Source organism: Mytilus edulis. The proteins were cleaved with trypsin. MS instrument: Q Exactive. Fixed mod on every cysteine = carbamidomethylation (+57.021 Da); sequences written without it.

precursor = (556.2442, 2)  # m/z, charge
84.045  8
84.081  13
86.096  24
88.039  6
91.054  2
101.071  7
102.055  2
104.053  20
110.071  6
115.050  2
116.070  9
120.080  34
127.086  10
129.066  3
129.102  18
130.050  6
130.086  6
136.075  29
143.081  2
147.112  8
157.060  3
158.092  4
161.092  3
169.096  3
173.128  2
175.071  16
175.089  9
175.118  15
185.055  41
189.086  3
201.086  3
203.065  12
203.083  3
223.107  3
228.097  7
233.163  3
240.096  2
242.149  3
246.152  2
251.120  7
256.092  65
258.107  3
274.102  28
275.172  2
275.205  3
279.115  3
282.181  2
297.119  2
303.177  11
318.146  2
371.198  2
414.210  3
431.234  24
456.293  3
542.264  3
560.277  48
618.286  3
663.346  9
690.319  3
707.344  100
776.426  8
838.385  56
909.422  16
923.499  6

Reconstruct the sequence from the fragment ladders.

Neutral mass 1110.474 Da (precursor m/z 556.2442, 2+).

Stepping through the y ions from the C-terminus, beginning from water plus a proton (19.018):
y1 175.118: +156.100 = R
y2 246.152: +71.034 = A
y3 303.177: +57.025 = G
y4 431.234: +128.057 = Q
y5 560.277: +129.043 = E
y6 707.344: +147.067 = F
y7 838.385: +131.041 = M
y8 909.422: +71.037 = A
From the last y ion up to MH+: 202.06 = a gap that fits A + M, or D + S (order open)

The b ions, taken from the N-terminus, build up from a proton (1.007):
b2 203.065: +202.058 = a gap that fits A + M, or D + S (order open)
b3 274.102: +71.037 = A

These steps get as far as <gap 202.058>AMFEQGAR, leaving the gaps open.

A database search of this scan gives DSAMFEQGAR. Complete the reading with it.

202.058: DS, 202.059 by calculation
The whole peptide comes to 1110.476 Da, against 1110.474 measured.

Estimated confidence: 99%
Marked peaks:
707.34 y6+
256.09 b3-H2O+
838.39 y7+
560.28 y5+
185.06 b2-H2O+
120.08 imm. F
274.10 b3+
431.23 y4+
104.05 imm. M
175.07 a2+
909.42 y8+
175.12 y1+
203.07 b2+
303.18 y3+
175.09 int. AM-CO
84.05 imm. E-H2O
251.12 int. MF-CO
101.07 imm. Q
88.04 a1+
158.09 y1-NH3+
542.26 y5-H2O+
203.08 int. AM
279.12 int. MF
690.32 y6-NH3+
258.11 int. EQ
414.21 y4-NH3+
129.07 int. GA
240.10 int. EQ-H2O
246.15 y2+
102.06 imm. E